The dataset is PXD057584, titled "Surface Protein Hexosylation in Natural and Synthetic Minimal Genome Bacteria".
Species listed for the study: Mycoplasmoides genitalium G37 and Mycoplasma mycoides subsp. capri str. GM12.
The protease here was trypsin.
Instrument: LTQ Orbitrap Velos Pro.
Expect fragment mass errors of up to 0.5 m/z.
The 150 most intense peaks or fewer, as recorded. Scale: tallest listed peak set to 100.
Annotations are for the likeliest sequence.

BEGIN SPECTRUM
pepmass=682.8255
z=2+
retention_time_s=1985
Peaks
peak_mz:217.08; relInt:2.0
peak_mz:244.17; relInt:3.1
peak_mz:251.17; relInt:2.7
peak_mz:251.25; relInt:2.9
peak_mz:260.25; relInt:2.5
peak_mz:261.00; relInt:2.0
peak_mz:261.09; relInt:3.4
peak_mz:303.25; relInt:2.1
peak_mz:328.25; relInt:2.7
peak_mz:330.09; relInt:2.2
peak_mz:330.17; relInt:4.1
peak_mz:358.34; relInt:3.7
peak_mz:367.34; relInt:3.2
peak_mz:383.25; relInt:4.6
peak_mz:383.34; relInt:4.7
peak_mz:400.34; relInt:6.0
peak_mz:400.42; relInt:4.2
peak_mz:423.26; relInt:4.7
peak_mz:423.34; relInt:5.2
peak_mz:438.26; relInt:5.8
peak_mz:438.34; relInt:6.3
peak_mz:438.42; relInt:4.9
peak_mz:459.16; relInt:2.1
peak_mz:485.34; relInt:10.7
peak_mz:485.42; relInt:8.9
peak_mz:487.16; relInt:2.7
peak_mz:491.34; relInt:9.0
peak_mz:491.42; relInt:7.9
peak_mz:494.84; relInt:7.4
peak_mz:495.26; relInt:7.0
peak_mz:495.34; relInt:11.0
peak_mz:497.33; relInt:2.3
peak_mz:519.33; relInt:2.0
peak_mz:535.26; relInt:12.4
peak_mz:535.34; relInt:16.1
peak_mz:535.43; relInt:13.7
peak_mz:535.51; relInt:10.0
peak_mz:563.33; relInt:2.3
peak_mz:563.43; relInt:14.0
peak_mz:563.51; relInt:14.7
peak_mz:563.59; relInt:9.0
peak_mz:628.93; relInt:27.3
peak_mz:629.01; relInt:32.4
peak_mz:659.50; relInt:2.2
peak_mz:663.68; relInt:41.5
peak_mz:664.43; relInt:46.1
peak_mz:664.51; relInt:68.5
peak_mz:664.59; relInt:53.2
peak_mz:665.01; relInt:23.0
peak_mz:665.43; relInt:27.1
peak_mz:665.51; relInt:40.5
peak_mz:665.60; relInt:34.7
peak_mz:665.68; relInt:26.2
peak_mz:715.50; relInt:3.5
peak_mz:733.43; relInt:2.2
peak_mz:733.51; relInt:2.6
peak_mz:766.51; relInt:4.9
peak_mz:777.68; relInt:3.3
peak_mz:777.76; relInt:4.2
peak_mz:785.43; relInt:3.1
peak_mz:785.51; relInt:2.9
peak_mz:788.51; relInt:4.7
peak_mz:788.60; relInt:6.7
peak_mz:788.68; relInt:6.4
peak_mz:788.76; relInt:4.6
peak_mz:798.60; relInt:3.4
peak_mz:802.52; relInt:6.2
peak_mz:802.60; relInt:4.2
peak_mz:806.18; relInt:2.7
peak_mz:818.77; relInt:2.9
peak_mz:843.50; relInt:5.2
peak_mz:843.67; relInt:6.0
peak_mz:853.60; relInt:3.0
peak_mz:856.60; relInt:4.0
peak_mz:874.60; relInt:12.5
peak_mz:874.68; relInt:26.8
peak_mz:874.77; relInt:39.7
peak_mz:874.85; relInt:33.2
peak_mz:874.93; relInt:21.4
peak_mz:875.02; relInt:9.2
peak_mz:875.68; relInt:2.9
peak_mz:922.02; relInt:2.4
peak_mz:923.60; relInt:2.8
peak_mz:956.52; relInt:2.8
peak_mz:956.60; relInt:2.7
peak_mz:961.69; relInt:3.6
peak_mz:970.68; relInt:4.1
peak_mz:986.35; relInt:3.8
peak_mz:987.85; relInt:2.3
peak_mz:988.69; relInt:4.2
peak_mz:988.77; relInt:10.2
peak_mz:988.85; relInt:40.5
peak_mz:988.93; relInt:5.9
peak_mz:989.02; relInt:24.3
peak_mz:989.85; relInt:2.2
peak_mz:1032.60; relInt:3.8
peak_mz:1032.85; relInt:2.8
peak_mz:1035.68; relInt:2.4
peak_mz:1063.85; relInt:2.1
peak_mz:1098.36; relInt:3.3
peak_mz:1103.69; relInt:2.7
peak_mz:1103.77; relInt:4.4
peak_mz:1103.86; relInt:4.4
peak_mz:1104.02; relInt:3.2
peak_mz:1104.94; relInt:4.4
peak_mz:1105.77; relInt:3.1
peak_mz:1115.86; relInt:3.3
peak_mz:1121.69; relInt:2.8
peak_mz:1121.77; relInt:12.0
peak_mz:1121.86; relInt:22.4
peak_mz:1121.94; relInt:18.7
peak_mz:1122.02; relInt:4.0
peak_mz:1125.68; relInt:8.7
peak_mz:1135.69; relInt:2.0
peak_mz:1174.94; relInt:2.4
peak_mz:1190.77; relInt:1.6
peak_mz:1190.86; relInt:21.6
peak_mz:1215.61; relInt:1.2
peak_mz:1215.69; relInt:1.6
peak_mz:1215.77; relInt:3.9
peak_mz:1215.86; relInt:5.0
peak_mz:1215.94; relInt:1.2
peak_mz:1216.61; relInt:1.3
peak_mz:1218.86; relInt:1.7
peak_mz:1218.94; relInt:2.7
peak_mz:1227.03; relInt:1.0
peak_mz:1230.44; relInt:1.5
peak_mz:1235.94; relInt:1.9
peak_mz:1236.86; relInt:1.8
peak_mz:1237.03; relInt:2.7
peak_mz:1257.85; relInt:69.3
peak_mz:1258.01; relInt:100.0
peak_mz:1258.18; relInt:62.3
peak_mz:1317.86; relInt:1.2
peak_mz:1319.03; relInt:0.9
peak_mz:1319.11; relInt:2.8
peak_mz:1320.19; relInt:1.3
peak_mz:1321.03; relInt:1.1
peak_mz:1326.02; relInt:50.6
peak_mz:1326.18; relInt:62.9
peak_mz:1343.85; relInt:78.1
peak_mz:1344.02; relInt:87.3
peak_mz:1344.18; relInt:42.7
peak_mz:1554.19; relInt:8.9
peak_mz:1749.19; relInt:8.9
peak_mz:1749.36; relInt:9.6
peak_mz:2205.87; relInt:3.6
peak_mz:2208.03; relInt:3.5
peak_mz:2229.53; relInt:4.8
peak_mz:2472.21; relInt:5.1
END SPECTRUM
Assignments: 400.42 is y3 +RPK | 563.51 is y4 +Y | 777.76 is y6 +DV | 874.77 is y7 +P | 988.85 is y8 +N | 495.26 is y8++ | 1190.86 is y10 +SD | 491.34 is b5 | 802.52 is b8 +PDV | 1121.86 is b10 +YR | 1218.94 is b11 +P | 970.68 is y8-H2O | 785.51 is b8-NH3
Assignment: SSSDNPDVYRPK
Posterior probability: 90%
Mods: none
Formula: C57H89N17O22
Calculated mass: 1363.6368 Da
Precursor error: -0.3 ppm
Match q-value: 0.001
Measured neutral mass: 1363.636 Da
Peptide ends: one end was not made by the enzyme
Stretches of unproven order: S3-D4, D7-V8